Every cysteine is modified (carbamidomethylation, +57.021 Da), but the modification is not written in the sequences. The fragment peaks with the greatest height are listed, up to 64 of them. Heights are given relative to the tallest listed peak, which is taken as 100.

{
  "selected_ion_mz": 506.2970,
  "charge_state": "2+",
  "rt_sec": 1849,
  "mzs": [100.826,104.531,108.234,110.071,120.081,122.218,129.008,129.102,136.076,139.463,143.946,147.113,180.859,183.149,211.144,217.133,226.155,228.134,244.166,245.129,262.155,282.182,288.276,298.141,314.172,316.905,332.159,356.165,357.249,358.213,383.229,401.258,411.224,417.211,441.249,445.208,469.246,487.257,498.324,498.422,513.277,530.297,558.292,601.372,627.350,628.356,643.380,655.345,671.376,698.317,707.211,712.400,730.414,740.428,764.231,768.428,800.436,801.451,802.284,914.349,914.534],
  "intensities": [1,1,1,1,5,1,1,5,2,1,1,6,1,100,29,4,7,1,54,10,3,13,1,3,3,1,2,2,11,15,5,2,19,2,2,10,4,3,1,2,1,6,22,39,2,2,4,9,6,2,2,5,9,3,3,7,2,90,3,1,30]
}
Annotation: y1 +K (147.113); y2 +P (244.166); y3 +L (357.249); y5 +PF (601.372); y6 +E (730.414); y7 +A (801.451); y8 +I (914.534); b2 +PI (211.144); b3 +A (282.182); b4 +E (411.224); b6 +PF (655.345); b7 +L (768.428); y1-H2O (129.102); y2-H2O (226.155); y6-H2O (712.400); a2 (183.149); a4 (383.229); a6 (627.350); internal PF-CO (217.133); internal PF (245.129); internal AEP (298.141); internal IAE (314.172); internal PFL (358.213); internal AEPF (445.208); internal EPFL (487.257); immonium F (120.081)
Putative peptide: PIAEPFLPK
Confidence: 99%
Calculated monoisotopic mass: 1010.5801 Da | Explained intensity: 84% | Cleavages seen: 7 of 8 | From protein: Signal peptidase I (sipT, A0A0D8FXK4) | Observed mass: 1010.579 Da | Stretches of unproven order: P5-F6

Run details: The sample originates from Ferrimicrobium acidiphilum DSM 19497. Recorded for this sample: strain: DSM 19497; material: cells. The proteins were cleaved with trypsin. Fragment spectra were generated by HCD and measured on Orbitrap Fusion.